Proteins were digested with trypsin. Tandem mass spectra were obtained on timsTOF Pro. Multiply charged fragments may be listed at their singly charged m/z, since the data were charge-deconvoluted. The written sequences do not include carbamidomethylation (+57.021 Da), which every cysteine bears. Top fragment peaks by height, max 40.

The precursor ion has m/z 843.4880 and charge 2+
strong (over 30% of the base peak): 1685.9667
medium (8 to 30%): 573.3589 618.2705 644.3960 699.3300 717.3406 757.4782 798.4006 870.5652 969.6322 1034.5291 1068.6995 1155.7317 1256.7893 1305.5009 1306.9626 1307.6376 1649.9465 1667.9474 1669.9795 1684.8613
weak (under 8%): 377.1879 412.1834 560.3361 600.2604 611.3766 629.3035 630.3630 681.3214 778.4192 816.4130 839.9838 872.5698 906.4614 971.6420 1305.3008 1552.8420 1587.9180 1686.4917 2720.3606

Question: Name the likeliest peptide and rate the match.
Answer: VGDGTTSVVIIAAELLK (high)

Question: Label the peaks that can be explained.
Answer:
573.3589 → y(5)
644.3960 → y(6) +A
757.4782 → y(7) +I
870.5652 → y(8) +I
969.6322 → y(9) +V
1068.6995 → y(10) +V
1155.7317 → y(11) +S
1256.7893 → y(12) +T
618.2705 → b(7)
717.3406 → b(8) +V
816.4130 → b(9) +V
412.1834 → b(5)-H2O
600.2604 → b(7)-H2O
699.3300 → b(8)-H2O
798.4006 → b(9)-H2O
1685.9667 → p

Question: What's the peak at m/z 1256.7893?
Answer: That peak, m/z 1256.7893, is y(12): the last 12 residues (TSVVIIAAELLK), charge 1+.

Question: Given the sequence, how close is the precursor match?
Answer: Computed m/z 843.4878, giving +0.2 ppm error.